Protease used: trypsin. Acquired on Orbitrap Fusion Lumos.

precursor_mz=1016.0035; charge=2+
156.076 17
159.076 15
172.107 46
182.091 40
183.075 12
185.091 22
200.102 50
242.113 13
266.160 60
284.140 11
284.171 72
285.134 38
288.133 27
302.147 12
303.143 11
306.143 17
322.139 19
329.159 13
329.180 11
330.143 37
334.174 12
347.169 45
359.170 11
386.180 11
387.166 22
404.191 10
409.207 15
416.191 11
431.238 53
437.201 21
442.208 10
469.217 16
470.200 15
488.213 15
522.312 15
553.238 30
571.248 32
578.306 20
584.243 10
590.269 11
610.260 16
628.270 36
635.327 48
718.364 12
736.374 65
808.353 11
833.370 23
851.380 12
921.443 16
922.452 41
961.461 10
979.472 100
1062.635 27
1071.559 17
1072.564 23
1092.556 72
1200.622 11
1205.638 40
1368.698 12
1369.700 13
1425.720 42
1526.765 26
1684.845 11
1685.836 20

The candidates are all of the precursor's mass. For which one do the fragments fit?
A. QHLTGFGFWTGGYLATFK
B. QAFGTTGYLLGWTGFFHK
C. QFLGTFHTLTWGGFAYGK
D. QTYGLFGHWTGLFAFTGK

(B)
In terms of matched b and y ions, the counts are 0 for A, 16 for B, 1 for C and 0 for D.

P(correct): 99%
Fragment assignments:
159.076: GT internal
172.107: a2
182.091: b2-H2O
183.075: b2-NH3
200.102: b2
266.160: y2-H2O
284.171: y2
285.134: FH internal
288.133: WT internal
306.143: FGT internal
322.139: TGY internal
329.159: b3-H2O
330.143: b3-NH3
334.174: GYL internal
347.169: b3
386.180: b4-H2O
387.166: b4-NH3
404.191: b4
431.238: y3
488.213: b5-NH3
578.306: y4
635.327: y5
718.364: y6-H2O
736.374: y6
808.353: b8-H2O
921.443: b9-H2O
922.452: y7
961.461: y8-H2O
979.472: y8
1092.556: y9
1205.638: y10
1368.698: y11
1369.700: y11 13C
1425.720: y12
1526.765: y13
1684.845: y15
1685.836: y15 13C